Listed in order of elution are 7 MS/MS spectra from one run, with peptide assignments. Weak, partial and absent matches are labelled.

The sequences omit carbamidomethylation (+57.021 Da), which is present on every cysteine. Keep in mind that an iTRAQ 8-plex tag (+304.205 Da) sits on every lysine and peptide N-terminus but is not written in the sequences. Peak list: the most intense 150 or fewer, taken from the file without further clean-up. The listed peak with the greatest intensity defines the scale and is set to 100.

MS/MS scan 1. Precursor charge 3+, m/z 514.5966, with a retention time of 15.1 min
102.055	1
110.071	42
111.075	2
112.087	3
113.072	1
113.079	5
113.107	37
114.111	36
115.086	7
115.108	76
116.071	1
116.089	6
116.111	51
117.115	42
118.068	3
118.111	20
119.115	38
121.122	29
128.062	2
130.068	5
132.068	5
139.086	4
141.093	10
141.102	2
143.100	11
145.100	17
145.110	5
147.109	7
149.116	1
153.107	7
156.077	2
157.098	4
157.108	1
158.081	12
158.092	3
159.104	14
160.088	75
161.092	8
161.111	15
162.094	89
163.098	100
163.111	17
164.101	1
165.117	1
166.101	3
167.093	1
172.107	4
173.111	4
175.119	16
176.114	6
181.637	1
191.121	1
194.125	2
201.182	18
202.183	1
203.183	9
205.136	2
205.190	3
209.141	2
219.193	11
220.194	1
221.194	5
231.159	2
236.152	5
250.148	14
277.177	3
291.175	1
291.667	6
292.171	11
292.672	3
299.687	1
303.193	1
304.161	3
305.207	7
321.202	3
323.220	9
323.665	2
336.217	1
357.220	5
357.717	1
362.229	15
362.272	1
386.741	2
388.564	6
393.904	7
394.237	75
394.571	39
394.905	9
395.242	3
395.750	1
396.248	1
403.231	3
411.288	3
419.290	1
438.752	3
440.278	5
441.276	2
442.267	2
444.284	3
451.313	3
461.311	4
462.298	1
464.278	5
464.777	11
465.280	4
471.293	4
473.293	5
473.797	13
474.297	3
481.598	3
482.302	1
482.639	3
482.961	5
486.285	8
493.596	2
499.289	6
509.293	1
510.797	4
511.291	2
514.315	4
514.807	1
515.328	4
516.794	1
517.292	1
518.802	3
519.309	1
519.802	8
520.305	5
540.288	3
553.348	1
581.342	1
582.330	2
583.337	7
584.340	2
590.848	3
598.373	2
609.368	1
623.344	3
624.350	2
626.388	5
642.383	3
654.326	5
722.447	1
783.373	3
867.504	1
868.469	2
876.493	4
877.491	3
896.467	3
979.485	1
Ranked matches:
  GHM[Oxidation]LENHVER (very likely, 90%)
Molecular formula: C57[13C]7H104N21[15N]O20S
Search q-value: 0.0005
Order taken from the database: none
Annotation: E immonium = 102.055; H immonium = 110.071; H immonium+i = 111.075; R-17 immonium = 112.087; reporter ion = 113.107; reporter ion = 114.111; reporter ion = 115.108; reporter ion = 116.111; reporter ion = 117.115; reporter ion = 118.111; reporter ion = 119.115; reporter ion = 121.122; y1-18 = 157.108; y1-17 = 158.092; y1 = 175.119; b2(2+) = 250.148; y2 = 304.161; b3(2+) = 323.665; b1 = 362.229; y3 = 403.231; a2 = 471.293; b2 = 499.289; y4 = 540.288; b3-64 = 582.330; y5 = 654.326; y6 = 783.373; y7 = 896.467

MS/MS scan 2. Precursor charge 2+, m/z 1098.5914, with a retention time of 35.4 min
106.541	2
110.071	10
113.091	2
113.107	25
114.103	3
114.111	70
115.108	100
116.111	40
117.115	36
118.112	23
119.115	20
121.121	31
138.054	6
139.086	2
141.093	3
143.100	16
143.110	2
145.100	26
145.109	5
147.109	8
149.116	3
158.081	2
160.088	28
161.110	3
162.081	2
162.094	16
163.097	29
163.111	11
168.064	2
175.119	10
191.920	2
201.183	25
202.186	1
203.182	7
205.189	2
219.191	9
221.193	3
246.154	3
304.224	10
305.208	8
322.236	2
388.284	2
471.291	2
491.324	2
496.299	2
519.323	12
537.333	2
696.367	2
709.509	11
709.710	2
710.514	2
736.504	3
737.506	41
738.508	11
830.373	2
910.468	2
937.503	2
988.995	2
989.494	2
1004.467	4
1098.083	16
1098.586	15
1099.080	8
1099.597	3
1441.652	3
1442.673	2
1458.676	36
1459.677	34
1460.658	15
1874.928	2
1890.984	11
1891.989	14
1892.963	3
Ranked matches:
  KPVEEYANCHLAR selected as M+1 (likely, 75%)
Annotation: H immonium = 110.071; reporter ion = 113.107; reporter ion = 114.103; reporter ion = 114.111; reporter ion = 115.108; reporter ion = 116.111; reporter ion = 117.115; reporter ion = 118.112; reporter ion = 119.115; reporter ion = 121.121; y1 = 175.119; y2 = 246.154; y4 = 496.299; a1 = 709.509; a1+i = 710.514; b1 = 737.506; b1+i = 738.508; b10-17(2+) = 910.468; y8 = 1004.467; y12-17 = 1441.652; y12 = 1458.676; y12+i = 1459.677

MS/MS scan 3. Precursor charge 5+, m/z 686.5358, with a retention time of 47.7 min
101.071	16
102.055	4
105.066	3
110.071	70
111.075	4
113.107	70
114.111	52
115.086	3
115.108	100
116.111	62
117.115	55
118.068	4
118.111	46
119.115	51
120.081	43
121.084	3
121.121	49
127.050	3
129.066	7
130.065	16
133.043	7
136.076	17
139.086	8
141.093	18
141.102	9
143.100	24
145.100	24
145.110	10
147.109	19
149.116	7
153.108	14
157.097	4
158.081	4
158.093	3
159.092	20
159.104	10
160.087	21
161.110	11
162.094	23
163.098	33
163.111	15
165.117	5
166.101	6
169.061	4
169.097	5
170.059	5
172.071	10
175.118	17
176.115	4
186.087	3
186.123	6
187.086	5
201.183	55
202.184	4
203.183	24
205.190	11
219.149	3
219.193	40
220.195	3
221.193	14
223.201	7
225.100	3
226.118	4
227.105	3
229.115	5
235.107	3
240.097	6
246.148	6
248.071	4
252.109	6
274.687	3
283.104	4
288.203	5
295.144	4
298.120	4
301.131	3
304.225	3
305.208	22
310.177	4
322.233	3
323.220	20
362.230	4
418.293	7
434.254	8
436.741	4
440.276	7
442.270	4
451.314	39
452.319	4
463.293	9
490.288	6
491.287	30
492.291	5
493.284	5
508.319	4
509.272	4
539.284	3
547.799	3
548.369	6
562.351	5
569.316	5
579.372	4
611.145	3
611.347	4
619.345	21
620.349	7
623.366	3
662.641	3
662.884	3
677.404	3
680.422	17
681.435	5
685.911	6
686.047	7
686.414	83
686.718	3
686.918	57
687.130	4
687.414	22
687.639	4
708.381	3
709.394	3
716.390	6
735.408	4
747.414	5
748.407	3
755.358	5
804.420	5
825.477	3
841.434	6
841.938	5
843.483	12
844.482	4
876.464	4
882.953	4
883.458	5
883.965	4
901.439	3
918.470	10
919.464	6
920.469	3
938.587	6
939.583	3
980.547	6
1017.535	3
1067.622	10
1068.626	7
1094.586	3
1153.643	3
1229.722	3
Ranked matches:
  WQQGNVFSCSVM[Oxidation]HEALHNHYTQK selected as M+3 (very likely, 85%)
  WQQGNVFSCSVM[Oxidation]HEALHN[Deamidated]HYTQK selected as M+2 (long shot, 10%)
Molecular formula: C136[13C]14H225N43[15N]2O43S2
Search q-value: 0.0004
Order taken from the database: F7-M12, H13-E14, A15-H17
Annotation for the leading candidate: Q immonium = 101.071; E immonium = 102.055; H immonium = 110.071; H immonium+i = 111.075; reporter ion = 113.107; reporter ion = 114.111; reporter ion = 115.108; reporter ion = 116.111; reporter ion = 117.115; reporter ion = 118.111; reporter ion = 119.115; reporter ion = 121.121; C(cam) immonium = 133.043; Y immonium = 136.076; W immonium = 159.092; y1 = 451.314; y1+i = 452.319; a1 = 463.293; b1 = 491.287; b1+i = 492.291; y6-17(2+) = 539.284; y6(2+) = 547.799; y2-17 = 562.351; y2 = 579.372; b2 = 619.345; b2+i = 620.349; y3 = 680.422; y9(2+) = 708.381; b3 = 747.414; b4 = 804.420; y4-18 = 825.477; y11(2+) = 841.434; y11(2+)+i = 841.938; y4 = 843.483; y4+i = 844.482; b5-17 = 901.439; b5 = 918.470; y5 = 980.547; b6 = 1017.535; y6 = 1094.586

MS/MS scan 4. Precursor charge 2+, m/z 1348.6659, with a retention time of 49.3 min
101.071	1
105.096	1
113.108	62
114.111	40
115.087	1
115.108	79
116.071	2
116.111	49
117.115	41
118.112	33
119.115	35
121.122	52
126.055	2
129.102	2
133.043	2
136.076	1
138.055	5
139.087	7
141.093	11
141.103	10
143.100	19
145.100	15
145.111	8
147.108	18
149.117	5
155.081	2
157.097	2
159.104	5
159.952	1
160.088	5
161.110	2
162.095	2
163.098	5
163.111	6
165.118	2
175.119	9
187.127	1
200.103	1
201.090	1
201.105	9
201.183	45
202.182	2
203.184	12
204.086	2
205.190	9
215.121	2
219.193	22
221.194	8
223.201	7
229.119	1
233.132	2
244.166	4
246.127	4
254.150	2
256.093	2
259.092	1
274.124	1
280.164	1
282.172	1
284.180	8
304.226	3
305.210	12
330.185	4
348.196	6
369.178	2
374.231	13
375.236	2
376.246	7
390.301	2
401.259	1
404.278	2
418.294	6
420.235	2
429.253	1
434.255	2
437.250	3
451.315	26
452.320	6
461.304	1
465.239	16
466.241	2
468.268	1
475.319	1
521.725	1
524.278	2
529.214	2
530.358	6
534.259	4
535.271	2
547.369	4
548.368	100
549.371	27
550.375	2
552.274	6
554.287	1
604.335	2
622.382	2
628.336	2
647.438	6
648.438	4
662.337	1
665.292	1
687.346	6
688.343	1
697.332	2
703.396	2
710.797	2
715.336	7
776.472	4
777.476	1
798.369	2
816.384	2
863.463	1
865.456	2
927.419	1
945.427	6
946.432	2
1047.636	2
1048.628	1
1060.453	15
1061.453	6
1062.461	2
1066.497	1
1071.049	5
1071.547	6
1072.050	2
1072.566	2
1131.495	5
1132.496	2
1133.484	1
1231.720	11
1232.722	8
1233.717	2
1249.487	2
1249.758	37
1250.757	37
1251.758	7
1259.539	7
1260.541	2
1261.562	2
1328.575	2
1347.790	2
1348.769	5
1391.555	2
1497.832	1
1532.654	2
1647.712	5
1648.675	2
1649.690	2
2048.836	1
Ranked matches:
  CSYTEDAQCIDGTIEVPK selected as M+2 (near certain, 99%)
Molecular formula: C100[13C]14H184N28[15N]2O40S2
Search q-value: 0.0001
Order taken from the database: C9-I10, G12-I14
Annotation: Q immonium = 101.071; reporter ion = 113.108; reporter ion = 114.111; reporter ion = 115.108; reporter ion = 116.111; reporter ion = 117.115; reporter ion = 118.112; reporter ion = 119.115; reporter ion = 121.122; C(cam) immonium = 133.043; Y immonium = 136.076; whole tag = 305.210; a1 = 437.250; y1 = 451.315; y1+i = 452.320; b1 = 465.239; b1+i = 466.241; a2 = 524.278; y2-18 = 530.358; b2-18 = 534.259; y2 = 548.368; y2+i = 549.371; y2+2i = 550.375; b2 = 552.274; y3 = 647.438; y3+i = 648.438; a3 = 687.346; a3+i = 688.343; b3-18 = 697.332; b3 = 715.336; y4 = 776.472; y4+i = 777.476; b4-18 = 798.369; b4 = 816.384; b5-18 = 927.419; b5 = 945.427; b5+i = 946.432; y7 = 1047.636; b6 = 1060.453; b6+i = 1061.453; b6+2i = 1062.461; b7 = 1131.495; b7+i = 1132.496; b8 = 1259.539; b8+i = 1260.541; b10 = 1532.654; b11 = 1647.712

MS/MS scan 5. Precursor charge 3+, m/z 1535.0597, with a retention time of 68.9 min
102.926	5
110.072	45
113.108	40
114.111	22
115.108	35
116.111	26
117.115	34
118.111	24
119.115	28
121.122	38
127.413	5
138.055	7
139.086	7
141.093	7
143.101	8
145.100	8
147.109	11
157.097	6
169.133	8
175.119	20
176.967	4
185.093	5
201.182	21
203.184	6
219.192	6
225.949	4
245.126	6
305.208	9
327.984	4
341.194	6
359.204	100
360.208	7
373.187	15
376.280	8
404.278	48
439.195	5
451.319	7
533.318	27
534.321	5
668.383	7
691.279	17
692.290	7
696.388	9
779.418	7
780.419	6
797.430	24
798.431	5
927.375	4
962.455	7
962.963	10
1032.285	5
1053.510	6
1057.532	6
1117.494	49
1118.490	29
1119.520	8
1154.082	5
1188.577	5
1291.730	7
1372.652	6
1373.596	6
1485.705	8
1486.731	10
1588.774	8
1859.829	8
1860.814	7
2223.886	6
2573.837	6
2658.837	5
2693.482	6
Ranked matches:
  VEYTPYEEGLHSVDVTYDGSPVPSSPFQVPVTEGCDPSR selected as M+2 (very likely, 90%)
Molecular formula: C196[13C]7H302N49[15N]O70S
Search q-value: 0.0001
Order taken from the database: P5-Y6, E7-G9, H11-D14, V15-V22, P23-S25, P26-V29, P30-E33, G34-D36, P37-S38
Annotation: H immonium = 110.072; reporter ion = 113.108; reporter ion = 114.111; reporter ion = 115.108; reporter ion = 116.111; reporter ion = 117.115; reporter ion = 118.111; reporter ion = 119.115; reporter ion = 121.122; internal SP-28 = 157.097; y1 = 175.119; internal SP = 185.093; y2-17 = 245.126; whole tag = 305.208; y3-18 = 341.194; y3 = 359.204; y3+i = 360.208; internal PFQ = 373.187; a1 = 376.280; b1 = 404.278; b2 = 533.318; b2+i = 534.321; a3 = 668.383; y6 = 691.279; b3 = 696.388; b4-18 = 779.418; b4-18+i = 780.419; b4 = 797.430; b4+i = 798.431; b14(2+) = 962.455; b14(2+)+i = 962.963; b16-18(2+) = 1053.510; b6 = 1057.532; y10 = 1117.494; y10+i = 1118.490; b9 = 1372.652; b10 = 1485.705; y14 = 1588.774; y17 = 1859.829

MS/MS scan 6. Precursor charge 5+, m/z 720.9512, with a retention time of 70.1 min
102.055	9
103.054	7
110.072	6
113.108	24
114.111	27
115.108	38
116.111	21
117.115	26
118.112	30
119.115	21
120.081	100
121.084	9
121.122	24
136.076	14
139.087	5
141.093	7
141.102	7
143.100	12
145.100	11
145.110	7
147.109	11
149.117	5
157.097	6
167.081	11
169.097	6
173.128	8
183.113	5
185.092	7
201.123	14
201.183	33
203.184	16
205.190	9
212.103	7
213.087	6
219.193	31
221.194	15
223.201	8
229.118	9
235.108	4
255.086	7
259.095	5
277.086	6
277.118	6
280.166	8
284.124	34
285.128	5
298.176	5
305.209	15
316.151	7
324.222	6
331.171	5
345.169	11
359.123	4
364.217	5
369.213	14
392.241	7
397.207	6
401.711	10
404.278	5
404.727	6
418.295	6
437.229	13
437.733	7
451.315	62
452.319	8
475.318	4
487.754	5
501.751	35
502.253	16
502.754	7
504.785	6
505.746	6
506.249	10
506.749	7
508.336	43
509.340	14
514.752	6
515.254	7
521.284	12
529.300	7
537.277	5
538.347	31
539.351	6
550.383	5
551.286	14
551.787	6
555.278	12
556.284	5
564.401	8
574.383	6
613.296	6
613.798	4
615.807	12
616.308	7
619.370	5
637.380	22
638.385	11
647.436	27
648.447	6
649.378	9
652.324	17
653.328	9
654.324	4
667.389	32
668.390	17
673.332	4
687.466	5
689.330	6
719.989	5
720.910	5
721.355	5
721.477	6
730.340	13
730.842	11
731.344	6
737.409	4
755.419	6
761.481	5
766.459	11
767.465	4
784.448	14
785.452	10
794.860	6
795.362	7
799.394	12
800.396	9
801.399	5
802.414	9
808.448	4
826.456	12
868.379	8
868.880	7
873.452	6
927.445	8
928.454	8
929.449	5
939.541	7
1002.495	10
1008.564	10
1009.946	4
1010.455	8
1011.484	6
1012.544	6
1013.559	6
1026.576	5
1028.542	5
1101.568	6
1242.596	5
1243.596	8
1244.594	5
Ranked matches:
  SHCIAEVENDEM[Oxidation]PADLPSLAADFVESK selected as M+2 (very likely, 90%)
Molecular formula: C140[13C]14H244N38[15N]2O54S2
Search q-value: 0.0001
Order taken from the database: N9-D10, P13-F23
Annotation: E immonium = 102.055; H immonium = 110.072; reporter ion = 113.108; reporter ion = 114.111; reporter ion = 115.108; reporter ion = 116.111; reporter ion = 117.115; reporter ion = 118.112; reporter ion = 119.115; reporter ion = 121.122; internal LPS-18 = 280.166; internal PAD = 284.124; internal PAD+i = 285.128; internal LPS = 298.176; whole tag = 305.209; internal VES = 316.151; b3(2+) = 345.169; internal PSLA = 369.213; b1 = 392.241; internal PADL = 397.207; b4(2+) = 401.711; b5(2+) = 437.229; b5(2+)+i = 437.733; y1 = 451.315; y1+i = 452.319; b6(2+) = 501.751; b6(2+)+i = 502.253; b6(2+)+2i = 502.754; b2 = 529.300; y2 = 538.347; y2+i = 539.351; b7(2+) = 551.286; b7(2+)+i = 551.787; internal PSLAAD = 555.278; internal PSLAAD+i = 556.284; b8(2+) = 615.807; b8(2+)+i = 616.308; y3-18 = 649.378; y3 = 667.389; y3+i = 668.390; b3 = 689.330; b10(2+) = 730.340; b10(2+)+i = 730.842; b10(2+)+2i = 731.344; y4 = 766.459; y4+i = 767.465; b11(2+) = 794.860; b11(2+)+i = 795.362; b4 = 802.414; b12(2+) = 868.379; b12(2+)+i = 868.880; b5 = 873.452; b6 = 1002.495; b7 = 1101.568

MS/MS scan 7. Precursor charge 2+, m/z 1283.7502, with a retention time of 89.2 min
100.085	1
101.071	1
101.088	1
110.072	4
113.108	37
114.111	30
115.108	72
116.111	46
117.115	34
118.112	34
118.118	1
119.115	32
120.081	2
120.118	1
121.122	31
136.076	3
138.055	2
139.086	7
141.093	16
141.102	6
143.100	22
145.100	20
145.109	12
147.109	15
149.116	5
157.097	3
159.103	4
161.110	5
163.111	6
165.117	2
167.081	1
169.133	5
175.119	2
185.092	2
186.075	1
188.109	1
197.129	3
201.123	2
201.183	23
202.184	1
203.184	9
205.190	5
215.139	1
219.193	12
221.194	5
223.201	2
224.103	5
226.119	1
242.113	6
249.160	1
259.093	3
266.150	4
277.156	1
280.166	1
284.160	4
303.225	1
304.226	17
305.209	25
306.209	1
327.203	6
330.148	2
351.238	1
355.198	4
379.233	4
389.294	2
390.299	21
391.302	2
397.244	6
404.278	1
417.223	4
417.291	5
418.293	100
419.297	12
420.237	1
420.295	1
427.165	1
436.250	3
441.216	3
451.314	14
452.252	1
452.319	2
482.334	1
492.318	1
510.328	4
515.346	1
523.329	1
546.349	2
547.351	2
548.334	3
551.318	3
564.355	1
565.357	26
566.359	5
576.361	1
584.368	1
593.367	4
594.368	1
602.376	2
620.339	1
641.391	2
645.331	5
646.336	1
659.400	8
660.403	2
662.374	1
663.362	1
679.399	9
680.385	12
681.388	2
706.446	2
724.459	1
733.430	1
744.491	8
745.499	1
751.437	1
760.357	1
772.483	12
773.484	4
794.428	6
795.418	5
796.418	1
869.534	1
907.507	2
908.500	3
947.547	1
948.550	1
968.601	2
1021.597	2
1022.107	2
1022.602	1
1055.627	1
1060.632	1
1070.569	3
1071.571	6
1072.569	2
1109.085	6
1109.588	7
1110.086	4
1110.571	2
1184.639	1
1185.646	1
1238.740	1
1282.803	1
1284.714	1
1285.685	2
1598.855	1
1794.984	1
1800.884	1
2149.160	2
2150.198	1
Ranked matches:
  LPSGLPVSLLTLYLDN[Deamidated]NK (very likely, 90%)
Molecular formula: C104[13C]14H196N26[15N]2O34
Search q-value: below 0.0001
Order taken from the database: none
Annotation: reporter ion = 113.108; reporter ion = 114.111; reporter ion = 115.108; reporter ion = 116.111; reporter ion = 117.115; reporter ion = 118.112; reporter ion = 118.118; reporter ion = 119.115; reporter ion = 120.118; reporter ion = 121.122; Y immonium = 136.076; internal PSG-18 = 224.103; internal PSG = 242.113; internal PVS-18 = 266.150; internal PVS = 284.160; whole tag = 305.209; whole tag+i = 306.209; internal PSGL = 355.198; a1 = 390.299; a1+i = 391.302; internal LPVS = 397.244; b1 = 418.293; b1+i = 419.297; y1 = 451.314; y1+i = 452.319; internal PVSLL = 510.328; b2 = 515.346; y2-18 = 547.351; y2-17 = 548.334; internal PSGLPV = 551.318; y2 = 565.357; y2+i = 566.359; b3-18 = 584.368; b3 = 602.376; b4-18 = 641.391; b4 = 659.400; b4+i = 660.403; y3-18 = 662.374; y3-17 = 663.362; y3 = 680.385; y3+i = 681.388; a5 = 744.491; a5+i = 745.499; b5 = 772.483; b5+i = 773.484; y4 = 795.418; y4+i = 796.418; b6 = 869.534; y5 = 908.500; b7 = 968.601; b8 = 1055.627; y6 = 1071.571; y6+i = 1072.569; y7 = 1184.639; y7+i = 1185.646; y8 = 1285.685; y13 = 1794.984

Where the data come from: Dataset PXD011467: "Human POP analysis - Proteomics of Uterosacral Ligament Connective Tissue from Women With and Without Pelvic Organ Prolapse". Species sampled: Homo sapiens. Conditions of this sample: material: uterosacral ligament connective tissue. Digested with trypsin. The peptides were measured on Q Exactive.